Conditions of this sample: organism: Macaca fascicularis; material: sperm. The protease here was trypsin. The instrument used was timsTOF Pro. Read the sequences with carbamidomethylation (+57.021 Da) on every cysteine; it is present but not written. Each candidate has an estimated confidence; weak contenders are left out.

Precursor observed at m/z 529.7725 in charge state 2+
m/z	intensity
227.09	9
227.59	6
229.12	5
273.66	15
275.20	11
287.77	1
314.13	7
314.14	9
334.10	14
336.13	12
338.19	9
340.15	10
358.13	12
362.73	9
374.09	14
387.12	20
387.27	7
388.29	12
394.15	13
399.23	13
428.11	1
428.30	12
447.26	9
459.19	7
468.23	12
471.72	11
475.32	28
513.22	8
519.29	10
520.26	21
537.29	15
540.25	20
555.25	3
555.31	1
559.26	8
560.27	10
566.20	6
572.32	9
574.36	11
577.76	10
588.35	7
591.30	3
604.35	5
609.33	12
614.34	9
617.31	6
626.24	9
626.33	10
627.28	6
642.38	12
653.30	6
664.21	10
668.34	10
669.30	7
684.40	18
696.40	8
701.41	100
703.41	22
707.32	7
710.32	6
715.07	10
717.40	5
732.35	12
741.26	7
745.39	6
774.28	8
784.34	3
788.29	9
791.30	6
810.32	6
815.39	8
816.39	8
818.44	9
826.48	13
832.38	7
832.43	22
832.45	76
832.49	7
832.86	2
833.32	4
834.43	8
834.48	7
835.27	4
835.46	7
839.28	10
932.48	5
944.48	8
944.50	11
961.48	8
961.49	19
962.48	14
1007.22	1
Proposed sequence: PEMPESLKK, 0.99
Mods: none | Elemental formula: C46H79N11O15S | Precursor mass error: -16.4 ppm | Bond coverage: 7 of 8 | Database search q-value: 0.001 | Measured neutral mass: 1057.530 Da | Order taken from the database: none
Fragment annotation: 227.09 is b2 | 275.20 is y2 | 314.13 is int(PES) | 358.13 is b3 | 388.29 is y3 | 475.32 is y4 | 604.35 is y5 | 684.40 is y6-NH3 | 701.41 is y6 | 784.34 is b7 | 832.45 is y7 | 944.48 is y8-NH3 | 961.49 is y8